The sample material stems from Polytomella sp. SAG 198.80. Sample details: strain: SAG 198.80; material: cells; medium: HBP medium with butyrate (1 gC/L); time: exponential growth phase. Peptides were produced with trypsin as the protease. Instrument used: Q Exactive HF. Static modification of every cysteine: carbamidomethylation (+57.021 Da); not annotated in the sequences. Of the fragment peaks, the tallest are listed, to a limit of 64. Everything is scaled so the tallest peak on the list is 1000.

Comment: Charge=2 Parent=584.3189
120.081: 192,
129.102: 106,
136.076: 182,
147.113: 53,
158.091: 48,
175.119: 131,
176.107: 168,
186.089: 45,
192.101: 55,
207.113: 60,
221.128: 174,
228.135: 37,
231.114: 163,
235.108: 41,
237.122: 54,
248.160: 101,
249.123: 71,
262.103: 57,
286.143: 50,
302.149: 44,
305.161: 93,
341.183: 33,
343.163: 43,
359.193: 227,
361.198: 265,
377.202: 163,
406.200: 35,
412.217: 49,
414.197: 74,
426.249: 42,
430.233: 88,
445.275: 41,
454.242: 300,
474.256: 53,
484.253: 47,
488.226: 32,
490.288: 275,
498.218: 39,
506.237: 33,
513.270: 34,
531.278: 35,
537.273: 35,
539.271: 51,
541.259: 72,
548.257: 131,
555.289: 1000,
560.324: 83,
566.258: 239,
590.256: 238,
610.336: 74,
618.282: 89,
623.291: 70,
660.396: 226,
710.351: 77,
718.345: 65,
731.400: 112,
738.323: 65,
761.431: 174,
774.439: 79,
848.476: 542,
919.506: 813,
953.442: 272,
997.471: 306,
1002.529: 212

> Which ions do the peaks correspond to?
| m/z | ion |
|---|---|
| 147.113 | y1 +K |
| 248.160 | y2 +T |
| 377.202 | y3 +E |
| 490.288 | y4 +I |
| 660.396 | y6 +GI |
| 761.431 | y7 +T |
| 848.476 | y8 +S |
| 919.506 | y9 +A |
| 249.123 | b2 +FT |
| 129.102 | y1-H2O |
| 359.193 | y3-H2O |
| 1002.529 | y10-H2O |
| 231.114 | b2-H2O |
| 302.149 | b3-H2O |
| 221.128 | a2 |
| 120.081 | F immonium |

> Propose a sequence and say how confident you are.
FTASTGIIETK, 0.99

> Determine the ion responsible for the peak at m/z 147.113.
m/z 147.113 is due to y1, that is, the last residue (K), charge 1+.

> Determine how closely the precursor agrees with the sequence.
The error is +4.2 ppm, given a calculated m/z of 584.3164.

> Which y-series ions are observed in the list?
y1, y2, y3, y4, y6, y7, y8 and y9.